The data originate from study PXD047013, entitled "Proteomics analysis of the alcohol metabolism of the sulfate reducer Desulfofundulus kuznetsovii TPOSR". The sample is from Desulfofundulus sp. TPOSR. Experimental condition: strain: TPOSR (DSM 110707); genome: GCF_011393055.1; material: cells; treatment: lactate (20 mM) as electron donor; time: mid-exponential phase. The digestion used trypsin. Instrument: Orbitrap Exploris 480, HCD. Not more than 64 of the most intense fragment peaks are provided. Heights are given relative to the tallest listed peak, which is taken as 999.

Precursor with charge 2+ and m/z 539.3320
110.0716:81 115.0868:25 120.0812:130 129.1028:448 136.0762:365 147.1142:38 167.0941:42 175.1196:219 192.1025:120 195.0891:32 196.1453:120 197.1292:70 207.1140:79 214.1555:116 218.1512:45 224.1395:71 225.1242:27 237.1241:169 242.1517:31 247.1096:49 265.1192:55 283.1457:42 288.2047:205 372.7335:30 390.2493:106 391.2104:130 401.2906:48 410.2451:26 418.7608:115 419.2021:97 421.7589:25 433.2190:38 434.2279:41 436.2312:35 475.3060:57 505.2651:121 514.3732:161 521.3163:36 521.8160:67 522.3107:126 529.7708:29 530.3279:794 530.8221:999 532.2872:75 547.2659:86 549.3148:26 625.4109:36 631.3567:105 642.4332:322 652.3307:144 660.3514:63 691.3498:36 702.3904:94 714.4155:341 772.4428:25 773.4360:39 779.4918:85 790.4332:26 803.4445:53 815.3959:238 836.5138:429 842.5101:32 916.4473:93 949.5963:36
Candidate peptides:
  QLGHQLLLR - 99%
Molecular formula: C48H84N16O12 | Mass error: +3.7 ppm | Bonds covered: 8 of 8 | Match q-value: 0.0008 | Specificity: one end was not made by the enzyme
Peak assignments:
- precursor-NH3++, 530.8221
- precursor-H2O++, 530.3279
- y7+, 836.5138
- y5+, 642.4332
- y1+, 175.1196
- y2+, 288.2047
- y4+, 514.3732
- a2+, 214.1555
- y7++, 418.7608
- y6++, 390.2493
- b4-NH3+, 419.2021
- b5-NH3+, 547.2659
- y6+, 779.4918
- immonium H, 110.0716
- b2-H2O+, 224.1395
- b6-NH3+, 660.3514
- y8++, 475.3060
- y3+, 401.2906
- internal GH-CO, 167.0941
- b7-NH3+, 773.4360
- y8+, 949.5963
- y5-NH3+, 625.4109
- b4+, 436.2312
- internal GH, 195.0891
- b2+, 242.1517
- b2-NH3+, 225.1242
- y7-NH3++, 410.2451
- b7-H2O+, 772.4428